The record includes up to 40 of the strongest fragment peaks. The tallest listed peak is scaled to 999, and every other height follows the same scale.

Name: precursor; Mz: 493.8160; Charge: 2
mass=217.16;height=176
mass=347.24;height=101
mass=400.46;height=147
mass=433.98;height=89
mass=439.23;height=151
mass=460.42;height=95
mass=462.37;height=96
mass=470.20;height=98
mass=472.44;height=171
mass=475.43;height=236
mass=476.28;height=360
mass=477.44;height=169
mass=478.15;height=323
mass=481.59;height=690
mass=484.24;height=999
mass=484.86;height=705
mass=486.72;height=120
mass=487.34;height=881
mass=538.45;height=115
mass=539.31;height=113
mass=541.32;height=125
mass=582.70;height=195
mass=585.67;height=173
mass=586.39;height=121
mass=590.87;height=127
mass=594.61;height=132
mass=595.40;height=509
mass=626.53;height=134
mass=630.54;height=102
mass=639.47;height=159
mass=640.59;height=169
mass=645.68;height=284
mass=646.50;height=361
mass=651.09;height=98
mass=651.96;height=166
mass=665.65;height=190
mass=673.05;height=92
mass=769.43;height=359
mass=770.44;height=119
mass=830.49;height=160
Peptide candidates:
1) GVALSVISIK	90%
Formula: C45H83N11O13
Error: +0.3 ppm
Explained intensity: 17%
Cleavages seen: 4 of 9
Order not fixed by the main ion series: G1-V2, A3-L4, S5-V6, S8-K10
Peak annotations:
mass=217.16;height=176 (none)
mass=347.24;height=101 (y3)
mass=400.46;height=147 (none)
mass=433.98;height=89 (none)
mass=439.23;height=151 (none)
mass=460.42;height=95 (y4)
mass=462.37;height=96 (none)
mass=470.20;height=98 (none)
mass=472.44;height=171 (none)
mass=475.43;height=236 (none)
mass=476.28;height=360 (none)
mass=477.44;height=169 (none)
mass=478.15;height=323 (none)
mass=481.59;height=690 (none)
mass=484.24;height=999 (none)
mass=484.86;height=705 (precursor-H2O^2)
mass=486.72;height=120 (none)
mass=487.34;height=881 (none)
mass=538.45;height=115 (none)
mass=539.31;height=113 (none)
mass=541.32;height=125 (none)
mass=582.70;height=195 (none)
mass=585.67;height=173 (none)
mass=586.39;height=121 (none)
mass=590.87;height=127 (none)
mass=594.61;height=132 (none)
mass=595.40;height=509 (none)
mass=626.53;height=134 (none)
mass=630.54;height=102 (none)
mass=639.47;height=159 (none)
mass=640.59;height=169 (b7)
mass=645.68;height=284 (none)
mass=646.50;height=361 (y6)
mass=651.09;height=98 (none)
mass=651.96;height=166 (none)
mass=665.65;height=190 (none)
mass=673.05;height=92 (none)
mass=769.43;height=359 (none)
mass=770.44;height=119 (none)
mass=830.49;height=160 (y8)

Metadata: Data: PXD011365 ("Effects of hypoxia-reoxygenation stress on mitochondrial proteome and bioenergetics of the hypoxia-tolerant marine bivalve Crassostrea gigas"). Material from Magallana gigas was analysed. The sample: material: gill mitochondria; extract: phosphoprotein-enriched mitochondrial proteins. Cleavage enzyme: trypsin. Fragment masses are of low resolution, good to about 0.5 m/z.